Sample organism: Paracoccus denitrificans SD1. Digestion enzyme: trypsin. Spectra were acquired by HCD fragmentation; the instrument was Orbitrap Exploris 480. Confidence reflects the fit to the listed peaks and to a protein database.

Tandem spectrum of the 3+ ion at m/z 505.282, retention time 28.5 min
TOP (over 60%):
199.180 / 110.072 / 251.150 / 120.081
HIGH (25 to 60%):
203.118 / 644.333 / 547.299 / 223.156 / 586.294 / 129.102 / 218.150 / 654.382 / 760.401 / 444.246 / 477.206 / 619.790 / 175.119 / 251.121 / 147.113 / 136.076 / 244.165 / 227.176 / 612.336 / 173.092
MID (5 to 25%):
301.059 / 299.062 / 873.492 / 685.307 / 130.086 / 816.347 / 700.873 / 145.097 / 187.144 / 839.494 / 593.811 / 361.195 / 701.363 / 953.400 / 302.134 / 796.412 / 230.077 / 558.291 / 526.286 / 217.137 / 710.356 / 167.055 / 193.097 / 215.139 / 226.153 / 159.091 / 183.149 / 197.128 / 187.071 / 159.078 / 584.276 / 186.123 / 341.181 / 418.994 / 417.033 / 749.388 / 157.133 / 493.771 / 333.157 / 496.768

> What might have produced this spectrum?
- ILTAEM[+15.9949]GKPLPEAK (0.99)

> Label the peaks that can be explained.
y1-H2O: 129.102
y1-NH3: 130.086
y1: 147.113
a2: 199.180
y2: 218.150
b2: 227.176
int TAE: 302.134
int M[+15.9949]GK: 333.157
y4: 444.246
y9(2+): 493.771
y10(2+): 558.291
y11(2+): 593.811
y12-CH4SO(2+): 612.336
y12(2+): 644.333
y6: 654.382
y13(2+): 700.873
y8: 839.494

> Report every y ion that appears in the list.
y1, y2, y4, y6, y8, y9, y10, y11, y12 and y13.

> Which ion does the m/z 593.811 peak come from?
It is y11(2+) at m/z 593.811: the last 11 residues (AEMGKPLPEAK), charge 2+.

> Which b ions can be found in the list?
b2.

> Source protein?
Succinate semialdehyde dehydrogenase (Pden_2257, A1B4A5), residues 102 to 115.